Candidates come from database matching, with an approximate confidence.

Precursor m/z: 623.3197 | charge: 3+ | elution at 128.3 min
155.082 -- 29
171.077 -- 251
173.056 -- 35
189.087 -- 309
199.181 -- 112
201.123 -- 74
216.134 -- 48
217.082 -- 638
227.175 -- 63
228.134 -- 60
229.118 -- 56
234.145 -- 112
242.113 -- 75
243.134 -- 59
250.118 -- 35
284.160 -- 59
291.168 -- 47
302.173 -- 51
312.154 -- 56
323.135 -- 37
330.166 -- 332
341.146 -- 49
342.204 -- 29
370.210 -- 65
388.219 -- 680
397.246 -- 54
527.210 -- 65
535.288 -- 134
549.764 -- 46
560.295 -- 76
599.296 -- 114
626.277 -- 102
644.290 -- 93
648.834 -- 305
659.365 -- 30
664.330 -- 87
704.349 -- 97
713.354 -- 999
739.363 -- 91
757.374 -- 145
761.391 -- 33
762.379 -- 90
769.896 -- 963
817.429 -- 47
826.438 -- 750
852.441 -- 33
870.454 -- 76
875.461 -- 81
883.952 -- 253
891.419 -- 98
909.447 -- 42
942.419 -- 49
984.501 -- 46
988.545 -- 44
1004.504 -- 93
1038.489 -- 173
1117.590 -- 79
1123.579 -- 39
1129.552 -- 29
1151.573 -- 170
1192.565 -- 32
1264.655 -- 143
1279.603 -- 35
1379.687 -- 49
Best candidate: TDLLEVVRYDEFPGSK
Estimated probability: 99%
PTMs: none; Mass error: +0.5 ppm; Matched intensity: 72%; Bond coverage: 13 of 15; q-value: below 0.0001; Source protein: Glutamate synthase [NADPH] large chain (gltB, O67512); Observed mass: 1866.937 Da; Order taken from the database: Y9-D10, S15-K16
Peak identities: internal PG = 155.082, a2 = 189.087, internal LL-28 = 199.181, internal DL-28 = 201.123, y2-18 = 216.134, b2 = 217.082, internal LL = 227.175, internal DL = 229.118, y2 = 234.145, internal PGS = 242.113, internal LE = 243.134, y3 = 291.168, a3 = 302.173, b3-18 = 312.154, b3 = 330.166, internal DLL = 342.204, y4-18 = 370.210, y4 = 388.219, y5 = 535.288, y9^2 = 549.764, y10^2 = 599.296, y11^2 = 648.834, y6 = 664.330, y12-18^2 = 704.349, y12^2 = 713.354, y13^2 = 769.896, y14-18^2 = 817.429, y14^2 = 826.438, y15^2 = 883.952, y8 = 942.419

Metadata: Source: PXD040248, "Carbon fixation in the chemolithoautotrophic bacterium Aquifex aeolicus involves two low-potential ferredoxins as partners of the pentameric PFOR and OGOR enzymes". Sample: Aquifex aeolicus. The sample: strain: VF5; material: cells; medium: SME mineral medium with H2/CO2 and thiosulfate; time: late exponential phase; extract: soluble fraction. Proteolytic enzyme: trypsin. Acquisition: HCD on Q Exactive.